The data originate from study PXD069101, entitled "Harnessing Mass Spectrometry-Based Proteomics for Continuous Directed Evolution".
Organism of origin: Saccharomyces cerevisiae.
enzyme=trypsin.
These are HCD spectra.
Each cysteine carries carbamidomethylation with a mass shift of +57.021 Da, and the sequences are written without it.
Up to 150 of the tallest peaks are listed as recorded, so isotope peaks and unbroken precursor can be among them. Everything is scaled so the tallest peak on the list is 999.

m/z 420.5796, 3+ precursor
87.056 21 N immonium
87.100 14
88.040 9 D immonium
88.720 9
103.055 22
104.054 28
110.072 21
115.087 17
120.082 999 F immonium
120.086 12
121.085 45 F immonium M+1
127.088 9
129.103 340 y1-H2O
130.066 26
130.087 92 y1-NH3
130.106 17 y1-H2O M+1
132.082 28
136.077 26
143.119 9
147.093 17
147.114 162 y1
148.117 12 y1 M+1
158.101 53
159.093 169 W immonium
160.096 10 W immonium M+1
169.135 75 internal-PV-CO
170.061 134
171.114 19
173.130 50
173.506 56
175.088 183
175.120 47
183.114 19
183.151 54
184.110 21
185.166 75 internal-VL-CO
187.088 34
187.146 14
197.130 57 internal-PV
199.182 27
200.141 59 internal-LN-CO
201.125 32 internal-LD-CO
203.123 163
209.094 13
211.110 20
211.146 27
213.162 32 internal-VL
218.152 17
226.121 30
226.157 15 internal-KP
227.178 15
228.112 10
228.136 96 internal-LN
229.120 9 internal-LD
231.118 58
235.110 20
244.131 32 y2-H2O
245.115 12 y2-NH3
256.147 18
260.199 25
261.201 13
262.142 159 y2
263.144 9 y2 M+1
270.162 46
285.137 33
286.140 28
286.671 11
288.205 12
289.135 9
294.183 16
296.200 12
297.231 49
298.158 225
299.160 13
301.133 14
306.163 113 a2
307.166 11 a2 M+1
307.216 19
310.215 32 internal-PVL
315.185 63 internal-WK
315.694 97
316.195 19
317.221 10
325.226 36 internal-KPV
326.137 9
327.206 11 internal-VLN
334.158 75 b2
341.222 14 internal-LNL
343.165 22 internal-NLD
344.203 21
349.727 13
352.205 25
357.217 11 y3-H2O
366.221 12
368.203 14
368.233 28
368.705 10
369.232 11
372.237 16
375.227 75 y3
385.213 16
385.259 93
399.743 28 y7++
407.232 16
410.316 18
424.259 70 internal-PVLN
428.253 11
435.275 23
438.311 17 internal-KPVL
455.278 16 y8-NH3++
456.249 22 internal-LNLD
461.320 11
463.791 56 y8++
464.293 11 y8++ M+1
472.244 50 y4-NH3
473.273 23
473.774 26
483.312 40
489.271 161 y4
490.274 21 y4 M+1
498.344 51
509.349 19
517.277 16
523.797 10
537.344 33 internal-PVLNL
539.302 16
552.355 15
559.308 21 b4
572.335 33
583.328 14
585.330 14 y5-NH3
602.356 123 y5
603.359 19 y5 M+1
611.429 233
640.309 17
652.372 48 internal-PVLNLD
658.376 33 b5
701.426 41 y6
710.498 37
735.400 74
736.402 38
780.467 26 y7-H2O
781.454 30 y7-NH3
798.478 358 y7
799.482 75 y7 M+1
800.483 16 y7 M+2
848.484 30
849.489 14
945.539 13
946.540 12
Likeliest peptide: FWKPVLNLDK
Chance of being right: 99%
Modified residues: none
Protein's organism: Saccharomyces cerevisiae
Measured neutral mass: 1258.717 Da
Termini: one end was not made by the enzyme